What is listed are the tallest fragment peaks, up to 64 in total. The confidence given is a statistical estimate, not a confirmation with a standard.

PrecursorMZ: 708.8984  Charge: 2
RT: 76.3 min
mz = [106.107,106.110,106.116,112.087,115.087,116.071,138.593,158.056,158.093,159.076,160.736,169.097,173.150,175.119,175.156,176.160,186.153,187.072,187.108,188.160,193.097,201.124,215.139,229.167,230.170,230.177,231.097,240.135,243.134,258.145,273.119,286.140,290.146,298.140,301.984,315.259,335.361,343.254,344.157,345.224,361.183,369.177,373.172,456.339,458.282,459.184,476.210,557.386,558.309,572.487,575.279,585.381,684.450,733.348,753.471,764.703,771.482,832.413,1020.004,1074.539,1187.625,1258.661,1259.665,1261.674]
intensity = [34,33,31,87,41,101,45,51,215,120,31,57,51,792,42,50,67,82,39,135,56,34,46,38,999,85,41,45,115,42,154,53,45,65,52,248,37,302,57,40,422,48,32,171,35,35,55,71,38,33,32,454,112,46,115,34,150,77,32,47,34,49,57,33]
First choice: [TMT6plex]-LLEVSAVDADR (confidence 99%)
PTMs: a TMT 6/10/11-plex tag on the N-terminus
Precursor error: -0.0 ppm
From protein: Pre-mRNA-splicing factor Syf2 (Syf2, Q9V5Q4)
Location: 81-91
Species: Drosophila melanogaster
Residues the ladder does not order: none
Fragment ions:
- R-17 immonium, 112.087
- y1-17, 158.093
- int(SA), 159.076
- int(VS-18), 169.097
- y1, 175.119
- int(DA), 187.072
- int(VS), 187.108
- int(LE-28), 215.139
- cleaved tag, 230.170
- int(VSA-18), 240.135
- int(LE), 243.134
- int(VSA), 258.145
- y2-17, 273.119
- int(AVD), 286.140
- y2, 290.146
- a1, 315.259
- b1, 343.254
- y3-17, 344.157
- y3, 361.183
- int(SAVD), 373.172
- b2, 456.339
- y4-17, 459.184
- y4, 476.210
- a3, 557.386
- y5, 575.279
- b3, 585.381
- b4, 684.450
- y7, 733.348
- b5-18, 753.471
- b5, 771.482
- y8, 832.413
- y10, 1074.539

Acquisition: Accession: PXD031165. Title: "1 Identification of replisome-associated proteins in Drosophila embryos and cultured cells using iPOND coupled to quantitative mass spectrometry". Species sampled: Drosophila melanogaster. The sample: material: whole embryos; time: 3-5 h after egg laying (post-MZT); extract: iPOND streptavidin pull-down of EdU-labelled nascent chromatin; multiplexed conditions: EdU pulse and thymidine chase replicates. Protein digestion was performed with trypsin. Ion dissociation was performed by HCD.